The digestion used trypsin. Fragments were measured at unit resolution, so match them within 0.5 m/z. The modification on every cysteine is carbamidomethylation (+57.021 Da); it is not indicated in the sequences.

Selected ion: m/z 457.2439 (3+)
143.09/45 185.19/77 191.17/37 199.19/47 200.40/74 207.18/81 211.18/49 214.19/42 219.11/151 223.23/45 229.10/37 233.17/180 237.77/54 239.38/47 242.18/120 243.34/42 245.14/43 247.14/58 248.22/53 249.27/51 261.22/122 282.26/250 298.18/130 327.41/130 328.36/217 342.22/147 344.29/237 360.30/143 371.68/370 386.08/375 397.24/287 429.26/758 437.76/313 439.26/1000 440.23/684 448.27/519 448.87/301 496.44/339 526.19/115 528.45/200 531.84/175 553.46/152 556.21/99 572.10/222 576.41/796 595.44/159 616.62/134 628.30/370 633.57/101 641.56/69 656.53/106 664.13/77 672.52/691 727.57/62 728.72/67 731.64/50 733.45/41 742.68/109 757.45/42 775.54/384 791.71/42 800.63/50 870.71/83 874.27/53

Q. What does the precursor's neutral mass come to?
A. Applying (m/z − 1.00728) × 3 yields 1368.710 Da.

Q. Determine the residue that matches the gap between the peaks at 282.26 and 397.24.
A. The separation is 114.98, consistent with aspartate (D) at residue mass 115.03.

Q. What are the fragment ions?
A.
y1	185.19
y2	282.26
y3	397.24
y3 2+	199.19
y4	496.44
y5	595.44
y6 2+	371.68
y10 2+	576.41
b2	219.11
b6	628.30
b7	775.54
b8 2+	437.76
b7-H2O	757.45
a2	191.17
b3-H2O or y5 2+	298.18

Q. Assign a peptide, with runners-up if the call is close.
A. SMPQALFVVDPR(+10)
Certainty: firm
Competing matches: none found

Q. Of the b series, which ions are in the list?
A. b2, b6, b7 and b8.